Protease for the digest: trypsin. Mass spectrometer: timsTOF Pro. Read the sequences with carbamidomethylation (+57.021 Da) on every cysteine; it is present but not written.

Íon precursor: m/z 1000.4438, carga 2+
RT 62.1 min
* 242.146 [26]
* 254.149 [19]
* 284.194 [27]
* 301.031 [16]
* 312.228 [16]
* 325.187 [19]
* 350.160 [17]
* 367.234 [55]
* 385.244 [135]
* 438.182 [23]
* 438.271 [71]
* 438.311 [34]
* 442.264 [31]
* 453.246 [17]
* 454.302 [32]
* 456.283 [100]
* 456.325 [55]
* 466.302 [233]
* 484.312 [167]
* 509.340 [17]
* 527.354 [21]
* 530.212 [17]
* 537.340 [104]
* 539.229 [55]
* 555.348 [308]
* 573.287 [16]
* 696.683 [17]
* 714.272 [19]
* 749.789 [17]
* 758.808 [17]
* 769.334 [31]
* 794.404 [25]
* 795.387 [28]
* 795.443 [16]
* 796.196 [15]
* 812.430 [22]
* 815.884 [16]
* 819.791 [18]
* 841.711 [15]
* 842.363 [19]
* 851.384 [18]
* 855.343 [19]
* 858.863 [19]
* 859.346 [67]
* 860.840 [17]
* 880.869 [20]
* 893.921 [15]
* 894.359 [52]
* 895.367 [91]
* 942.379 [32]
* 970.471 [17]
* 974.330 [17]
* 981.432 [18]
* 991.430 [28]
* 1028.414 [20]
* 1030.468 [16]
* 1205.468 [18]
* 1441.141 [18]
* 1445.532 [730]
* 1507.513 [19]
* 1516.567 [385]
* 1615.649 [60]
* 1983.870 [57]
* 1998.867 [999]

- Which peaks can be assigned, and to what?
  [(284.194, "b3+"), (367.234, "b4-H2O+"), (385.244, "b4+"), (438.182, "y3+"), (466.302, "b5-H2O+"), (484.312, "b5+"), (527.354, "a6+"), (537.340, "b6-H2O+"), (539.229, "y4+"), (555.348, "b6+"), (714.272, "y12-H2O++"), (749.789, "y13-H2O++"), (769.334, "y6+"), (812.430, "b8+"), (894.359, "y16++"), (991.430, "precursor-H2O++"), (1028.414, "y9+"), (1445.532, "y12+"), (1516.567, "y13+"), (1615.649, "y14+")]

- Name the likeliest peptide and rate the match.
  * IVATVAPCCSGDMVTCMK (99%)

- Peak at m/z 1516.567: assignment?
  The ion y13+ gives the peak at m/z 1516.567; it corresponds to the last 13 residues (APCCSGDMVTCMK), charge 1+.

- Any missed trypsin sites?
  Zero.

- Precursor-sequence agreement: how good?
  The deviation from the calculated m/z of 1000.4425 is +1.3 ppm.

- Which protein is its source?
  Albumin 1 (alb1, P21848, Salmo salar), residues 256 to 273 (shared; other genes: 12).